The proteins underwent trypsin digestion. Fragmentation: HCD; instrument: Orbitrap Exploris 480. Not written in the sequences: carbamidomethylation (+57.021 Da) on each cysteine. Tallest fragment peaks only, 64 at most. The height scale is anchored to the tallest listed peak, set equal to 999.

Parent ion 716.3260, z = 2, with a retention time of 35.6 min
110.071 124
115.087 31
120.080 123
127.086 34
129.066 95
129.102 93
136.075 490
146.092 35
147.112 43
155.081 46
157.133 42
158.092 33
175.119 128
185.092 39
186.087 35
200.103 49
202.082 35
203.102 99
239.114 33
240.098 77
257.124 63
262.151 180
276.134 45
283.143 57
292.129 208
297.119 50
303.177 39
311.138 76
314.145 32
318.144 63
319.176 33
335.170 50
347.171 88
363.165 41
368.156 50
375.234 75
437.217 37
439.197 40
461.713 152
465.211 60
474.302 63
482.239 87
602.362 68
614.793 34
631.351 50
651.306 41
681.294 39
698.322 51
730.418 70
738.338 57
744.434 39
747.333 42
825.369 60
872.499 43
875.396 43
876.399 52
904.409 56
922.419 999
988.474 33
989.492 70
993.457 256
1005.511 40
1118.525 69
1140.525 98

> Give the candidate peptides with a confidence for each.
#1 GAYFAPSSSTSSGGR - 99%

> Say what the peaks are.
922.419,y10
136.075,imm Y
993.457,y11
292.129,b3
461.713,y10(2+)
175.119,y1
120.080,imm F
1140.525,y12
129.066,b2
311.138,internal-YF
825.369,y9
283.143,internal-YF-CO
738.338,y8
904.409,y10-H2O
651.306,y7
439.197,b4
185.092,internal-PS
202.082,internal-SGG
158.092,y1-NH3

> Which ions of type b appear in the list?
b2, b3 and b4.

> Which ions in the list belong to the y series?
y1, y7, y8, y9, y10, y11 and y12.

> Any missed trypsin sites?
The peptide contains none.

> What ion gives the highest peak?
The peak at m/z 922.419 belongs to y10, i.e. the last 10 residues (PSSSTSSGGR), charge 1+.